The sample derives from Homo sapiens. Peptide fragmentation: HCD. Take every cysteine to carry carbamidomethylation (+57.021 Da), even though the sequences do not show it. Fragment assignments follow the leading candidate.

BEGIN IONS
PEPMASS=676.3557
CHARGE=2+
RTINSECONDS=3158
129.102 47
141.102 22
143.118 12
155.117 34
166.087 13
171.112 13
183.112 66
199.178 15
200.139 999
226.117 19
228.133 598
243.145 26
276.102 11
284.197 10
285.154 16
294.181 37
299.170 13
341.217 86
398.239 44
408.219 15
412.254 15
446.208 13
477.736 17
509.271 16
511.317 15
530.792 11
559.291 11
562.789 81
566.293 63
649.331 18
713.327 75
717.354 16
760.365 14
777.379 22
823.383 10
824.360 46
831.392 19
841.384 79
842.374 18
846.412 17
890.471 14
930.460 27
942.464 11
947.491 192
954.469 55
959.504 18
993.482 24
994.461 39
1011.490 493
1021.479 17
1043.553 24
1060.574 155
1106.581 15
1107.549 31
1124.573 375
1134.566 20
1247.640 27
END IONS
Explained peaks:
- y_1 +F, 166.09
- y_2 +K, 294.18
- y_3 +N, 408.22
- y_4 +T, 509.27
- y_5 +G, 566.29
- y_6 +M(+15.99), 713.33
- y_7 +Q, 841.38
- y_8 +L, 954.47
- y_8 2+, 477.74
- y_9 +G, 1011.49
- y_10 +I, 1124.57
- y_10 2+, 562.79
- b_2 +NI, 228.13
- b_3 +I, 341.22
- b_4 +G, 398.24
- b_5 +L, 511.32
- y_6-CH4SO, 649.33
- y_7-H2O, 823.38
- y_7-NH3, 824.36
- y_8-CH4SO, 890.47
- y_9-CH4SO, 947.49
- y_9-H2O, 993.48
- y_9-NH3, 994.46
- y_10-CH4SO, 1060.57
- y_10-NH3, 1107.55
- y_10-CH4SO 2+, 530.79
- a_2, 200.14
- IG-CO internal, 143.12
- IG internal, 171.11
- NK internal, 243.15
- QM(+15.99) internal, 276.10
- IIG internal, 284.20
- GLQ internal, 299.17
- IGLQ internal, 412.25
- GLQM(+15.99) internal, 446.21
Peptide: NIIGLQM(+15.99)GTNKF
Reliability: secure
Close rivals: none close
Elemental formula: C59H98N16O18S | Calculated mass: 1350.6966 Da | Error: +0.2 ppm | Matched intensity: 88% | Observed mass: 1350.697 Da | Order not fixed by the main ion series: N1-I2